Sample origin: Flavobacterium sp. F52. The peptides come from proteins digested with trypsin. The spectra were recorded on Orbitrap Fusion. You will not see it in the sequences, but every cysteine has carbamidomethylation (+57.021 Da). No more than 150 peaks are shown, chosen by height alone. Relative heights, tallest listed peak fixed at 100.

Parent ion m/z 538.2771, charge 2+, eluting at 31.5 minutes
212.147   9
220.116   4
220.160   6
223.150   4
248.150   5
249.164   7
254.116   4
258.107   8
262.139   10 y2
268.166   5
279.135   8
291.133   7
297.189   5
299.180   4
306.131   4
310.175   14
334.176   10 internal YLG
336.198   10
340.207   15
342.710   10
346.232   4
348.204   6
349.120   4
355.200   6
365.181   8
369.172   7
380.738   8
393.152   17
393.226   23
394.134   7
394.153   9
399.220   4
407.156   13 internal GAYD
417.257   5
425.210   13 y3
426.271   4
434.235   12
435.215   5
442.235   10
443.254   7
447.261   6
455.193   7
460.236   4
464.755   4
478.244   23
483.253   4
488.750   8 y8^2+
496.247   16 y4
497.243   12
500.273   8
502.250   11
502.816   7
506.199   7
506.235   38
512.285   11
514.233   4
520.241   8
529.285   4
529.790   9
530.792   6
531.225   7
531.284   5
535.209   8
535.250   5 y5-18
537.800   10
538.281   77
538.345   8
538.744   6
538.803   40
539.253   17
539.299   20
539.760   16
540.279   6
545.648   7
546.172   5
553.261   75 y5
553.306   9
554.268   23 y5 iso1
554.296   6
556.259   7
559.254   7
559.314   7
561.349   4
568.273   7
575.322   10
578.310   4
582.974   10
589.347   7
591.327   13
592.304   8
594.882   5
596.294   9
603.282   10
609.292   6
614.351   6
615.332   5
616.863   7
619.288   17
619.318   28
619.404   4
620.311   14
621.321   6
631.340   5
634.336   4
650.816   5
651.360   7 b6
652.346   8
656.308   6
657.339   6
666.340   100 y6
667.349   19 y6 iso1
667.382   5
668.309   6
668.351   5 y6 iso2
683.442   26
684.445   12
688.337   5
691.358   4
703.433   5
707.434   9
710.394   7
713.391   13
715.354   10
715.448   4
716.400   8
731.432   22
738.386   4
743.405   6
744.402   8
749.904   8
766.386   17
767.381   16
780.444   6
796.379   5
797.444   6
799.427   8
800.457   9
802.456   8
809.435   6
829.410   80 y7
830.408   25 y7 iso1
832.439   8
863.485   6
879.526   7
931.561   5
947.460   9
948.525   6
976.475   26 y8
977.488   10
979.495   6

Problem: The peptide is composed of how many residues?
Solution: Number of residues: 9.

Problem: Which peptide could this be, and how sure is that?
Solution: VFYLGAYDK
Match probability: 99%